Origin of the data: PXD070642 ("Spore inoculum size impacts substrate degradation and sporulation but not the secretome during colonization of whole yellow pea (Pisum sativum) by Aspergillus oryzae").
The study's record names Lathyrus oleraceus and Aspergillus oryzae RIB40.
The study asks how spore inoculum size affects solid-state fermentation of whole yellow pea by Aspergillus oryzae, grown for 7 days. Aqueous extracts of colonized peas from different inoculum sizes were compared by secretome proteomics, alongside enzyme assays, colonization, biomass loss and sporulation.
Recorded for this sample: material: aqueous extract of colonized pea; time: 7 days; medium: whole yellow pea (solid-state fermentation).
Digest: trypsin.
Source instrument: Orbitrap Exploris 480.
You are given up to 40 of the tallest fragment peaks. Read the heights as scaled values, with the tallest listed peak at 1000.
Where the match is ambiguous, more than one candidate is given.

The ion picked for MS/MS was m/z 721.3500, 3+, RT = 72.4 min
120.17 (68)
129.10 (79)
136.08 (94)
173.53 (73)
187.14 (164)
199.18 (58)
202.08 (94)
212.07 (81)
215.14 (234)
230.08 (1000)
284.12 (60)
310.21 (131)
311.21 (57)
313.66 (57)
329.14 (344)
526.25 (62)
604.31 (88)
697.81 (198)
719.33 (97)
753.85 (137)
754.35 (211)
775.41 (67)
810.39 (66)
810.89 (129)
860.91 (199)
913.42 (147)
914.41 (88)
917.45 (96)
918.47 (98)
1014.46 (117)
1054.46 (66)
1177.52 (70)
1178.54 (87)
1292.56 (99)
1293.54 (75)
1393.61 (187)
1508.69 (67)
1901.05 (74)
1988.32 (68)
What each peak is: [(129.10, "y1-H2O"), (136.08, "immonium Y"), (187.14, "LT-CO internal"), (202.08, "a2"), (212.07, "b2-H2O"), (215.14, "LT internal"), (230.08, "b2"), (329.14, "b3"), (526.25, "b5-NH3"), (604.31, "y5"), (719.33, "y6"), (753.85, "y13^2+"), (754.35, "y13^2+ iso1"), (810.39, "y14^2+"), (810.89, "y14^2+ iso1"), (860.91, "y15^2+"), (913.42, "y8"), (917.45, "y16^2+"), (1014.46, "y9"), (1177.52, "y10"), (1292.56, "y11"), (1393.61, "y12")]
Peptide: DNVLTIITDYTGHDQNSQK, 99%
Elemental formula: C91H144N26O35
Theoretical neutral mass: 2161.0287 Da
Share of listed intensity explained: 73%
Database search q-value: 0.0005
Protein match: Probable beta-galactosidase C (lacC, Q2UMD5)
Protein positions: 767-785
Measured neutral mass: 2161.028 Da